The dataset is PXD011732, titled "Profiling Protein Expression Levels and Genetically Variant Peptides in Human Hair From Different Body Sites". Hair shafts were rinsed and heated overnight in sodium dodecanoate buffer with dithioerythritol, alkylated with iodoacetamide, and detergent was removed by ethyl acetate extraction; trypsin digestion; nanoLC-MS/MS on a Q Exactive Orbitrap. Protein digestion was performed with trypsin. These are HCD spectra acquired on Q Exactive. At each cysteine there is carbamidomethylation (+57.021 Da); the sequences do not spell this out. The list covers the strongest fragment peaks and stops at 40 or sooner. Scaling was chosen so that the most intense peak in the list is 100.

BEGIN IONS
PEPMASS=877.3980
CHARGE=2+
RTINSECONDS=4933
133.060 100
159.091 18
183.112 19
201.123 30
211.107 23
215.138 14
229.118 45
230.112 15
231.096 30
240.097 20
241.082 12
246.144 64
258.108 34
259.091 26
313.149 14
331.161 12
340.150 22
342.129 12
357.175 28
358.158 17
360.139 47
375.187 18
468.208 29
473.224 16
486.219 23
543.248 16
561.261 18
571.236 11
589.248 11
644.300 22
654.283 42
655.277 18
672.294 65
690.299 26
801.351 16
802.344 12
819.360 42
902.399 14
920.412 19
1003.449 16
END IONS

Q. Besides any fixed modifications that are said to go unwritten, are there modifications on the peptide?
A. None.

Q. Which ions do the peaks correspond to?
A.
133.060 → y1 +N
246.144 → y2 +L
375.187 → y3 +E
229.118 → b2 +EV
358.158 → b3 +E
486.219 → b4 +Q
672.294 → b5 +W
819.360 → b6 +F
920.412 → b7 +T
357.175 → y3-H2O
211.107 → b2-H2O
340.150 → b3-H2O
468.208 → b4-H2O
654.283 → b5-H2O
655.277 → b5-NH3
801.351 → b6-H2O
802.344 → b6-NH3
902.399 → b7-H2O
1003.449 → b8-H2O
201.123 → a2
644.300 → a5
230.112 → int TQ
231.096 → int TE
240.097 → int EQ-H2O
241.082 → int EE-H2O
258.108 → int EQ
259.091 → int EE
313.149 → int TTQ-H2O
331.161 → int TTQ
342.129 → int TEE-H2O
360.139 → int TEE
473.224 → int TEEL
159.091 → immonium W

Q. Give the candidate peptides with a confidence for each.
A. EVEQWFTTQTEELN
Probability correct: 99%